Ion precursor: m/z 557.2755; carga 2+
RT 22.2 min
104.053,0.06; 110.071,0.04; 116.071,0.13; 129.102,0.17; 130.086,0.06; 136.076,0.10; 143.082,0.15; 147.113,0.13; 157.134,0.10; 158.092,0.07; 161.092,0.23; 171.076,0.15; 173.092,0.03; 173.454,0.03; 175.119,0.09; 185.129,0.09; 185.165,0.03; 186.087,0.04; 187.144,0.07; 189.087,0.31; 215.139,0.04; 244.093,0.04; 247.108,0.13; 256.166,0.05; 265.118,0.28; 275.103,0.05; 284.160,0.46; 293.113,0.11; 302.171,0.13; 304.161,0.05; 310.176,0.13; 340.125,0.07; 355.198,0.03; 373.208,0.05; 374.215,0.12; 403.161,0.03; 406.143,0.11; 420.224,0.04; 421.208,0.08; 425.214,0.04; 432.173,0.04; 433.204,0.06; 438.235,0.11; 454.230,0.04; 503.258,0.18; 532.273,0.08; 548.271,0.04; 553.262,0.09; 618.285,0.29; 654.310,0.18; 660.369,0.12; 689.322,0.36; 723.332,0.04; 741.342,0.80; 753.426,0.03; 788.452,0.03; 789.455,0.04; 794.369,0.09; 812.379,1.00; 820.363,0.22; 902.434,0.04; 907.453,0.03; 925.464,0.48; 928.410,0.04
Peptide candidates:
- STLASTDQYK (secure)
Modified residues: none | Chemical formula: C47H76N12O19 | Calculated mass: 1112.5350 Da | Explained intensity: 63% | Bonds covered: 8 of 9 | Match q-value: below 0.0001 | Protein's organism: Sulfurospirillum multivorans | Observed mass: 1112.536 Da | Residues the ladder does not order: S1-T2
Interpreted peaks:
104.053,0.06 <n/a>; 110.071,0.04 <n/a>; 116.071,0.13 <n/a>; 129.102,0.17 <y1-H2O>; 130.086,0.06 <y1-NH3>; 136.076,0.10 <Y immonium>; 143.082,0.15 <n/a>; 147.113,0.13 <y1>; 157.134,0.10 <internal LA-CO>; 158.092,0.07 <n/a>; 161.092,0.23 <a2>; 171.076,0.15 <b2-H2O>; 173.092,0.03 <n/a>; 173.454,0.03 <n/a>; 175.119,0.09 <n/a>; 185.129,0.09 <internal LA>; 185.165,0.03 <n/a>; 186.087,0.04 <n/a>; 187.144,0.07 <internal TL-CO>; 189.087,0.31 <b2>; 215.139,0.04 <internal TL>; 244.093,0.04 <internal DQ>; 247.108,0.13 <n/a>; 256.166,0.05 <n/a>; 265.118,0.28 <n/a>; 275.103,0.05 <n/a>; 284.160,0.46 <b3-H2O>; 293.113,0.11 <n/a>; 302.171,0.13 <b3>; 304.161,0.05 <n/a>; 310.176,0.13 <y2>; 340.125,0.07 <n/a>; 355.198,0.03 <b4-H2O>; 373.208,0.05 <b4>; 374.215,0.12 <n/a>; 403.161,0.03 <n/a>; 406.143,0.11 <n/a>; 420.224,0.04 <y3-H2O>; 421.208,0.08 <y3-NH3>; 425.214,0.04 <n/a>; 432.173,0.04 <internal STDQ>; 433.204,0.06 <n/a>; 438.235,0.11 <y3>; 454.230,0.04 <y8-H2O 2+>; 503.258,0.18 <n/a>; 532.273,0.08 <n/a>; 548.271,0.04 <precursor-H2O 2+>; 553.262,0.09 <y4>; 618.285,0.29 <n/a>; 654.310,0.18 <y5>; 660.369,0.12 <n/a>; 689.322,0.36 <n/a>; 723.332,0.04 <y6-H2O>; 741.342,0.80 <y6>; 753.426,0.03 <n/a>; 788.452,0.03 <n/a>; 789.455,0.04 <n/a>; 794.369,0.09 <y7-H2O>; 812.379,1.00 <y7>; 820.363,0.22 <n/a>; 902.434,0.04 <n/a>; 907.453,0.03 <y8-H2O>; 925.464,0.48 <y8>; 928.410,0.04 <n/a>
Likely co-fragmented peptide: EYMADEGAAR, charge 2, m/z 556.74; its peaks: y1 175.119, b2 293.113, y4 374.215, y5 503.258, y6 618.285, y7 689.322, y8 820.363

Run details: The study's record names Sulfurospirillum multivorans and Sulfurospirillum cavolei NBRC 109482. Conditions of this sample: material: cells; extract: crude extract, short SDS gel cleanup. The proteins were cleaved with trypsin. Mass spectrometer Orbitrap Fusion, fragmentation HCD.